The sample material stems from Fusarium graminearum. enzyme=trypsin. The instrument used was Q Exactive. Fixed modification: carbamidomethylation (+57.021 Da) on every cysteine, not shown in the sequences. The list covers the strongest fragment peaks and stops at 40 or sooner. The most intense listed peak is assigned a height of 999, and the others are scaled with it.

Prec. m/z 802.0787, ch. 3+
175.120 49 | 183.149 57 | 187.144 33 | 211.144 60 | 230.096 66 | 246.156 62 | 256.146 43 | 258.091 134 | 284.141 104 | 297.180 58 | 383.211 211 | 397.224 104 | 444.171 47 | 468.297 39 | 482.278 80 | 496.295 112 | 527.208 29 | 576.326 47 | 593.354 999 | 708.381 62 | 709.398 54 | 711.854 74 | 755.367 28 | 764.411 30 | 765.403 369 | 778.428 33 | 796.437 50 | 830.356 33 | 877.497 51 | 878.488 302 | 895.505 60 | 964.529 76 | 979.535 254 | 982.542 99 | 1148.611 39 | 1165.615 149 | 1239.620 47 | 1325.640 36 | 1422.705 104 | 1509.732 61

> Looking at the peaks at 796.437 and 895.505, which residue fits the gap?
The difference is 99.068, which corresponds to valine (V), residue mass 99.068.

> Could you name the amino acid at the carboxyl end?
That is arginine (R).

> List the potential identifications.
LPWVVNSVSPCWTLGDPLHAR
P(correct): 0.99

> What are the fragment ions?
175.120  y1
183.149  a2
211.144  b2
230.096  int(PC-CO)
246.156  y2
256.146  int(PW-CO)
258.091  int(PC)
284.141  int(PW)
297.180  y5++
383.211  int(PWV)
397.224  b3
444.171  int(PCW)
468.297  a4
482.278  int(PWVV)
496.295  b4
576.326  y5-NH3
593.354  y5
708.381  y6
709.398  b6
711.854  y12++
755.367  y13++
765.403  y7
778.428  b7-H2O
796.437  b7
877.497  b8-H2O
878.488  y8
895.505  b8
964.529  b9-H2O
979.535  y9
982.542  b9
1165.615  y10
1239.620  b11
1325.640  y11
1422.705  y12
1509.732  y13

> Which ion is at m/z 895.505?
Peak m/z 895.505 -> b8: the first 8 residues (LPWVVNSV), charge 1+.

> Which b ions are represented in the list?
b2, b3, b4, b6, b7, b8, b9 and b11.

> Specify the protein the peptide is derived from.
NAD(P)-binding domain-containing protein (FUG_LOCUS452749, A0A2H3GBE9, Gibberella zeae), residues 197 to 217.

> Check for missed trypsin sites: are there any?
None were missed.